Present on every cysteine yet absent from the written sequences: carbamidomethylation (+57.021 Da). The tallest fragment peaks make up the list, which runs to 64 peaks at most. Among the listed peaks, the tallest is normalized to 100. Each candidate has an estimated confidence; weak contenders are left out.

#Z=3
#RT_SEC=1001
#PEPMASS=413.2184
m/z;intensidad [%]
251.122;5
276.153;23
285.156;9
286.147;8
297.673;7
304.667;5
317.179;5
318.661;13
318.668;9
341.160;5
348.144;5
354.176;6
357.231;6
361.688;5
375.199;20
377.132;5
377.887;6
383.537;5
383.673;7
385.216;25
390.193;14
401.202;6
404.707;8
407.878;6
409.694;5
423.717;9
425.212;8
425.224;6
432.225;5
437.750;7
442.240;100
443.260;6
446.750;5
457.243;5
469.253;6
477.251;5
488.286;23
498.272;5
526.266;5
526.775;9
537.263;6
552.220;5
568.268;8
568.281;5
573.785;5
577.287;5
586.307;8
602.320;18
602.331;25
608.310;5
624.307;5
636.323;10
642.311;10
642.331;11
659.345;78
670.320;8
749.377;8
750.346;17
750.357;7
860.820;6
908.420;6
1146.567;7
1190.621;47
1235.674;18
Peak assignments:
375.199 → y3 +AQ(deam)R
488.286 → y4 +L
602.331 → y5 +N
659.345 → y6 +G
286.147 → b2 +RE
385.216 → b3 +V
442.240 → b4 +G
636.323 → b6 +HG
318.661 → b6++
750.357 → b7 +N
432.225 → b8++ +L
642.311 → y6-NH3
390.193 → y7-NH3++
425.212 → b4-NH3
423.717 → b8-NH3++
357.231 → a3
285.156 → internal GNL
Peptide: REVGHGNLAQ(deam)R
ID confidence: 98%
Mods: deamidation on Q10
Chemical formula: C50H84N20O17
Precursor error: +0.8 ppm
Intensity explained: 49%
Backbone bonds with an ion: 7 of 10
From protein: Polyribonucleotide nucleotidyltransferase (pnp, A0A3M7TIS5)
Position in protein: 407-417

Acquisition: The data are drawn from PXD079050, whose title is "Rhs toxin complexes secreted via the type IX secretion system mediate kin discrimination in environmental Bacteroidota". Organism of origin: Chryseobacterium nematophagum. Sample details: material: culture supernatant (secreted proteins); genotype: wild type; time: overnight culture; extract: TCA precipitation. Proteins were digested with trypsin. MS used: timsTOF HT.